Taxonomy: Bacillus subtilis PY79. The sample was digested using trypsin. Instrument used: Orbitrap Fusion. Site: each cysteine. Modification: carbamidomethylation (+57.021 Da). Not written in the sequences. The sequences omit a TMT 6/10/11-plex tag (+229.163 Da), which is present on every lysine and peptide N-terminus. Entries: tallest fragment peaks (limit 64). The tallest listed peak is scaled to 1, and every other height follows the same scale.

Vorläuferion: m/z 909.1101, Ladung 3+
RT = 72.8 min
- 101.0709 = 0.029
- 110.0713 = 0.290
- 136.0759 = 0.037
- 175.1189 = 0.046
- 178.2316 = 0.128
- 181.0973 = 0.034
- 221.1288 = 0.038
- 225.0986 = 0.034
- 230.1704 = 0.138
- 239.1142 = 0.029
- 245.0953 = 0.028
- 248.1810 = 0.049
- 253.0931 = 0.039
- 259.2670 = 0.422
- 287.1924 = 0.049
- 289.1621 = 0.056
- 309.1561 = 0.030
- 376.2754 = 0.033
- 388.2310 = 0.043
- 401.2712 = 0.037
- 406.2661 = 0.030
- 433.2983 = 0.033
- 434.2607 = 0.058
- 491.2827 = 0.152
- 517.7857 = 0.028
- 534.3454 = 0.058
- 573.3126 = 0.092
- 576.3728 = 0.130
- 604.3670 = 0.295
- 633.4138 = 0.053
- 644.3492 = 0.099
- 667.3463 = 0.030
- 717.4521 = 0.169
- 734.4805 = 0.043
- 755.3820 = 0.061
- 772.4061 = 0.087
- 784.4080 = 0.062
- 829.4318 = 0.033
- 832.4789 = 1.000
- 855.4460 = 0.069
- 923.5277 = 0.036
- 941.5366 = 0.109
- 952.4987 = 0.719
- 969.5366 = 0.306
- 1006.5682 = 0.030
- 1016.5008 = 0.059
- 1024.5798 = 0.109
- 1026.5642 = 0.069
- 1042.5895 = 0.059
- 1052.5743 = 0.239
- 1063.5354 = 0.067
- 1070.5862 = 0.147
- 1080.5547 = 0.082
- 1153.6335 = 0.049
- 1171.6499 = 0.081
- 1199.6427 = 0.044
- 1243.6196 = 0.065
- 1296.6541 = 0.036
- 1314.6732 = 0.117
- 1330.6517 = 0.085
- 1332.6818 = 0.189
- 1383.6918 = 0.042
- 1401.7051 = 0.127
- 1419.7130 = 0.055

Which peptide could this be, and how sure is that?
GFGILNHTFDSYQPM[Oxidation]QAGQVGGR - 90%

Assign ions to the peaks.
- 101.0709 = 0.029 Q immonium
- 110.0713 = 0.290 H immonium
- 136.0759 = 0.037 Y immonium
- 175.1189 = 0.046 y1+
- 178.2316 = 0.128 ?
- 181.0973 = 0.034 ?
- 221.1288 = 0.038 ?
- 225.0986 = 0.034 ?
- 230.1704 = 0.138 cleaved tag
- 239.1142 = 0.029 ?
- 245.0953 = 0.028 ?
- 248.1810 = 0.049 ?
- 253.0931 = 0.039 ?
- 259.2670 = 0.422 ?
- 287.1924 = 0.049 b1+
- 289.1621 = 0.056 y3+
- 309.1561 = 0.030 ?
- 376.2754 = 0.033 ?
- 388.2310 = 0.043 y4+
- 401.2712 = 0.037 ?
- 406.2661 = 0.030 a2+
- 433.2983 = 0.033 ?
- 434.2607 = 0.058 b2+
- 491.2827 = 0.152 b3+
- 517.7857 = 0.028 ?
- 534.3454 = 0.058 ?
- 573.3126 = 0.092 y6+
- 576.3728 = 0.130 a4+
- 604.3670 = 0.295 b4+
- 633.4138 = 0.053 ?
- 644.3492 = 0.099 y7+
- 667.3463 = 0.030 ?
- 717.4521 = 0.169 b5+
- 734.4805 = 0.043 ?
- 755.3820 = 0.061 y8-NH3+
- 772.4061 = 0.087 y8+
- 784.4080 = 0.062 ?
- 829.4318 = 0.033 ?
- 832.4789 = 1.000 ?
- 855.4460 = 0.069 y9-CH4SO+
- 923.5277 = 0.036 ?
- 941.5366 = 0.109 ?
- 952.4987 = 0.719 y10-CH4SO+
- 969.5366 = 0.306 ?
- 1006.5682 = 0.030 ?
- 1016.5008 = 0.059 y10+
- 1024.5798 = 0.109 ?
- 1026.5642 = 0.069 ?
- 1042.5895 = 0.059 ?
- 1052.5743 = 0.239 b8-NH3+
- 1063.5354 = 0.067 ?
- 1070.5862 = 0.147 ?
- 1080.5547 = 0.082 y11-CH4SO+
- 1153.6335 = 0.049 ?
- 1171.6499 = 0.081 ?
- 1199.6427 = 0.044 b9-NH3+
- 1243.6196 = 0.065 y12-CH4SO+
- 1296.6541 = 0.036 ?
- 1314.6732 = 0.117 b10-NH3+
- 1330.6517 = 0.085 y13-CH4SO+
- 1332.6818 = 0.189 ?
- 1383.6918 = 0.042 ?
- 1401.7051 = 0.127 b11-NH3+
- 1419.7130 = 0.055 ?

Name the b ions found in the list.
b1, b2, b3, b4 and b5.

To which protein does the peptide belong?
Large ribosomal subunit assembly factor BipA (bipA, O07631), residues 463 to 485.

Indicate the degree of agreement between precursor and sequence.
Error -7.2 ppm vs. calculated m/z 909.1167.